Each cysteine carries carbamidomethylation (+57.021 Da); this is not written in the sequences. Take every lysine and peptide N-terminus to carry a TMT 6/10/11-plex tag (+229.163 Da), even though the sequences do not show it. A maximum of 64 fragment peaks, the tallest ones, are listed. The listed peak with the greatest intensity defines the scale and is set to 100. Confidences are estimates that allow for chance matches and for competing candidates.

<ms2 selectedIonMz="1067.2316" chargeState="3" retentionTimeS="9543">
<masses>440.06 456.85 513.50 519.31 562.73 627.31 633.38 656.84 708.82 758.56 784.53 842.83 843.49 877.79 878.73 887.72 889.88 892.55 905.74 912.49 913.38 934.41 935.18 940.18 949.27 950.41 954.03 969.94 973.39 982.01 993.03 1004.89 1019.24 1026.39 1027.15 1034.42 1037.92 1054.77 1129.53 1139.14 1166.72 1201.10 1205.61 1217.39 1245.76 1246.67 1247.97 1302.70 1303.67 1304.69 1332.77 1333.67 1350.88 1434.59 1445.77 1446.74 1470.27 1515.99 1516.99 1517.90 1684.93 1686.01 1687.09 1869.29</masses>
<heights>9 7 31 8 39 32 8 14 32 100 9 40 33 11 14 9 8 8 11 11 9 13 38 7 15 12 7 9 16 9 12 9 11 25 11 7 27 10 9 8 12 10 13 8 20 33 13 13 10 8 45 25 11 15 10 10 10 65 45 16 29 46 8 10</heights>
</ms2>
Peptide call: AQGGLQAGLVEYVPAAISPENCLLWASR (90%)
Mods: only the fixed ones
Molecular formula: C140[13C]4H228N37[15N]O42S
Calculated monoisotopic mass: 3198.6699 Da
Matched intensity: 42%
Bond coverage: 13 of 27
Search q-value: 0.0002
Source protein: tRNA:m(4)X modification enzyme TRM13 (PAPYR_3968, A0ABQ8UL32)
Observed mass: 3198.673 Da
Order taken from the database: A1-Q6, A7-G8, V10-Y12, P14-A15, P19-N21, C22-L24, S27-R28
Peak labels: 456.85 -> b8(2+); 513.50 -> b9(2+); 519.31 -> y4; 758.56 -> b13(2+); 784.53 -> b6; 842.83 -> b15(2+); 892.55 -> y16(2+); 905.74 -> y7; 1139.14 -> b21-18(2+); 1245.76 -> y10; 1332.77 -> y11; 1333.67 -> y11 iso1; 1434.59 -> b25(2+); 1445.77 -> y12; 1446.74 -> y12 iso1; 1470.27 -> b26(2+); 1515.99 -> b13; 1516.99 -> b13 iso1; 1684.93 -> y15

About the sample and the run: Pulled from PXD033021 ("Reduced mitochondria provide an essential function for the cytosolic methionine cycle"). The biological source of the sample is Paratrimastix pyriformis. The sample: material: cells; tmt channels: differential centrifugation subcellular fractions (LOPIT). Proteins were subjected to digestion with trypsin. The instrument was Orbitrap Fusion, and the fragmentation method was CID. Fragment tolerance: 0.5 m/z.